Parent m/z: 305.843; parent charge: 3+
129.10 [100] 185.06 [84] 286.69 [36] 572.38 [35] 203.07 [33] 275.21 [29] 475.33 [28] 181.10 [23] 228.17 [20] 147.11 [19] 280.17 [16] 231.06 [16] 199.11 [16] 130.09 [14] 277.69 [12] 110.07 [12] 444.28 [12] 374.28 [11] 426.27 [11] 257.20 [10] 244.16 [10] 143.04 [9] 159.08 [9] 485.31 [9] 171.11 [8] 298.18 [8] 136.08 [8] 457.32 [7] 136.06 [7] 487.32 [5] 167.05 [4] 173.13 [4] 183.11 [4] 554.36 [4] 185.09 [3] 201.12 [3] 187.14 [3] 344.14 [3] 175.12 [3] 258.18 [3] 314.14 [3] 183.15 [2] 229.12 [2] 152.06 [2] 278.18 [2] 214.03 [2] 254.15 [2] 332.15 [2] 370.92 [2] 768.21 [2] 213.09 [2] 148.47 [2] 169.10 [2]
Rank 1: IDDPTVKK, probability 99%
Formula: C40H70N10O14
Bond coverage: 6 of 7
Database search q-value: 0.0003
From protein: non-chaperonin molecular chaperone ATPase (hsp70-2, Q7RW06)
Taxon: Neurospora crassa
Order not shown by the fragments: I1-D2
Fragment matches: 129.10 is y1-H2O, 286.69 is y5++, 572.38 is y5, 275.21 is y2, 475.33 is y4, 147.11 is y1, 280.17 is internal PTV-H2O, 130.09 is y1-NH3, 277.69 is y5-H2O++, 374.28 is y3, 426.27 is internal PTVK, 257.20 is y2-H2O, 298.18 is internal PTV, 457.32 is y4-H2O, 554.36 is y5-H2O, 201.12 is a2, 344.14 is b3, 258.18 is y2-NH3, 314.14 is internal DPT, 229.12 is b2, 278.18 is y5-NH3++

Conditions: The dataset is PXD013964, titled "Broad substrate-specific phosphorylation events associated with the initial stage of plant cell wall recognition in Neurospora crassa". The sample was prepared from Neurospora crassa. Sample conditions: strain: FGSC 2489; genotype: wild type; medium: Vogel's salts, pre-grown on 2% sucrose; treatment: cellobiose; dose: 0.5%; time: 2 minute. The peptides come from proteins digested with trypsin. Tandem mass spectra were obtained on Q Exactive.